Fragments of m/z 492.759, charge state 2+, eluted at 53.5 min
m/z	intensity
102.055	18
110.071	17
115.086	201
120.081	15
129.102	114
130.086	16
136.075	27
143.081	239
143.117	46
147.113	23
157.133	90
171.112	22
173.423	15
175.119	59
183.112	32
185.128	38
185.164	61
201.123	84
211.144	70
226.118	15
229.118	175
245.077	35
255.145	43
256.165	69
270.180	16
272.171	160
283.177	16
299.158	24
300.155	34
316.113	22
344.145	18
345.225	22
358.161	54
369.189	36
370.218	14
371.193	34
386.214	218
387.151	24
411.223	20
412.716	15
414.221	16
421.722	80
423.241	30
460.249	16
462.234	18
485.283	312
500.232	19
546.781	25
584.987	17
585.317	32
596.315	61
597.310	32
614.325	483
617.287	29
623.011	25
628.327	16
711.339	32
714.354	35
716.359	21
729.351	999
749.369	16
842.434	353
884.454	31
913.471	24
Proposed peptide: AALDEVNPR
Reliability: high, 99%
Mods: none
Monoisotopic mass: 983.5036 Da
Intensity explained: 80%
Neutral mass: 983.503 Da
Residues the ladder does not order: none
Assigned peaks: 729.35 = y6 | 614.33 = y5 | 842.43 = y7 | 485.28 = y4 | 143.08 = b2 | 386.21 = y3 | 115.09 = a2 | 229.12 = int. LD | 272.17 = y2 | 157.13 = int. AL-CO | 201.12 = int. LD-CO | 421.72 = y7++ | 256.17 = b3 | 596.32 = y5-H2O | 175.12 = y1 | 358.16 = int. LDE | 255.15 = y2-NH3 | 185.13 = int. AL | 369.19 = y3-NH3 | 245.08 = int. DE | 300.16 = int. ALD | 371.19 = b4 | 711.34 = y6-H2O | 913.47 = y8 | 500.23 = b5 | 344.15 = int. DEV | 102.06 = immonium E | 412.72 = y7-H2O++

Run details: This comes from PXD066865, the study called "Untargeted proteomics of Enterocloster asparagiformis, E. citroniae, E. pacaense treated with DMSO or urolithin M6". Proteolysis was carried out with trypsin. Instrument = Orbitrap Fusion.